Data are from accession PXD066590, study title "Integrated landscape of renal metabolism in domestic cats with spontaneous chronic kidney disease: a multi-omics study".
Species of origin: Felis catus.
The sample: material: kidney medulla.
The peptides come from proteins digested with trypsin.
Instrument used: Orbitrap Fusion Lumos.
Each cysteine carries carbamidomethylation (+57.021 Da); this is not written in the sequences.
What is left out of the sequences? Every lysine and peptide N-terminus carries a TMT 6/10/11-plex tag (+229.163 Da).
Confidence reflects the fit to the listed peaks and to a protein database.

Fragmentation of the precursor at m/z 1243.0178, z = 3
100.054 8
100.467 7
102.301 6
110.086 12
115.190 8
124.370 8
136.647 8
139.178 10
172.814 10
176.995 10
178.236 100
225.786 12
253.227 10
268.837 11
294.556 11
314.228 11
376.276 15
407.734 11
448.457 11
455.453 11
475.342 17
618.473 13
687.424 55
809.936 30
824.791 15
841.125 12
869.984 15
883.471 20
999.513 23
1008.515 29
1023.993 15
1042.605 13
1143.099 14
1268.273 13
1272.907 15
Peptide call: ASLDRPFTSLETAFYSIVGLSSLGAQVPDVK
Confidence: fairly confident, 90%
Calculated monoisotopic mass: 3726.0286 Da | Precursor mass error: +0.8 ppm | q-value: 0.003 | From protein: Dolichyl-diphosphooligosaccharide--protein glycosyltransferase subunit 2 (RPN2, A0ABI8AH34) | Protein positions: 81-111 | Organism: Felis catus | Residues whose order the peaks leave open: A1-A13, Y15-S16, I17-G19, L20-L23, G24-V27, P28-D29
Fragment assignments: y1+ (376.28), y2+ (475.34), y4+ (687.42), b13++ (809.94), b14++ (883.47), b16-H2O++ (999.51), b16++ (1008.52), y8+ (1042.61), b19++ (1143.10)